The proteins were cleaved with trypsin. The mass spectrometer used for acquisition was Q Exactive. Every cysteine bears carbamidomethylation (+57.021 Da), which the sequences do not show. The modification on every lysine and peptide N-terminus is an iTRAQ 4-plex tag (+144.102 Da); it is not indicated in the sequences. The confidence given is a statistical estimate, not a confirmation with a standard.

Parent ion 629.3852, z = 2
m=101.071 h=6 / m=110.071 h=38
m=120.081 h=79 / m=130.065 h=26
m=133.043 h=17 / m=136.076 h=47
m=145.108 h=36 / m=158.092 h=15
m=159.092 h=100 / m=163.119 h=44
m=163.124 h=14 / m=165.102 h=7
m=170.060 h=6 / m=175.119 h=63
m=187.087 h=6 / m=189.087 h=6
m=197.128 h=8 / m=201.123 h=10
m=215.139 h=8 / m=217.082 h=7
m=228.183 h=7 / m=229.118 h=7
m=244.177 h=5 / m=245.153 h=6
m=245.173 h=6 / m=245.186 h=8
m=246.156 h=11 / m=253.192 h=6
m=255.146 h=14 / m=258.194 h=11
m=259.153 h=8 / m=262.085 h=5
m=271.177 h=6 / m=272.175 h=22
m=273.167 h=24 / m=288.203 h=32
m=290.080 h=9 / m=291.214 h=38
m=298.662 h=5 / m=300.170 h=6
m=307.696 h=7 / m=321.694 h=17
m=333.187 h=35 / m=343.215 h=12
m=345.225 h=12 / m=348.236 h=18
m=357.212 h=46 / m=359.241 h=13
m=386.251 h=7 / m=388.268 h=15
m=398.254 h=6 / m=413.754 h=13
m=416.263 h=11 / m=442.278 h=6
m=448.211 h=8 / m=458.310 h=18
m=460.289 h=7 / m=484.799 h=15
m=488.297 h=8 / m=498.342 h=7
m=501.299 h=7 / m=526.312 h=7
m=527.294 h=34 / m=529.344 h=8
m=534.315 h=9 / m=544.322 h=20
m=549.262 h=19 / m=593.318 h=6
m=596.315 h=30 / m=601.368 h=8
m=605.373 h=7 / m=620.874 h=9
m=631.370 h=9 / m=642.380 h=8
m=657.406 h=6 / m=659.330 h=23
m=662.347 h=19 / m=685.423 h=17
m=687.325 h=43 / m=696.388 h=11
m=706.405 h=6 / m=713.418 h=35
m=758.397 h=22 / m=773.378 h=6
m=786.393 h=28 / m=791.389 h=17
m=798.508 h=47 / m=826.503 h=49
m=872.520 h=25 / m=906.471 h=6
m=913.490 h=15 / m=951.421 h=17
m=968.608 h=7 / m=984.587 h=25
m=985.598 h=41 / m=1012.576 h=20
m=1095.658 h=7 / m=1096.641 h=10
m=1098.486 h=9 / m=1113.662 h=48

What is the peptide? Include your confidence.
* QIGTLLAELR: 0.99

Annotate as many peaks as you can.
175.119 (y1), 985.598 (y9), 145.108 (intact tag), 527.294 (b4-NH3), 288.203 (y2), 872.520 (y8), 273.167 (b1), 544.322 (b4), 158.092 (y1-NH3), 620.874 (precursor-NH3^2+), 601.368 (y5), 526.312 (b4-H2O), 386.251 (b2), 245.173 (a1), 657.406 (b5), 101.071 (imm(Q)), 271.177 (y2-NH3)

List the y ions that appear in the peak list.
y1, y2, y5, y8 and y9.

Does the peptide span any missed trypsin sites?
Missed cleavages: none.

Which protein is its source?
E3 ubiquitin-protein ligase HUWE1 (Huwe1, Q7TMY8), residues 3638 to 3647.

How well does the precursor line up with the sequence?
Calculated m/z: 629.3860; error: -1.3 ppm.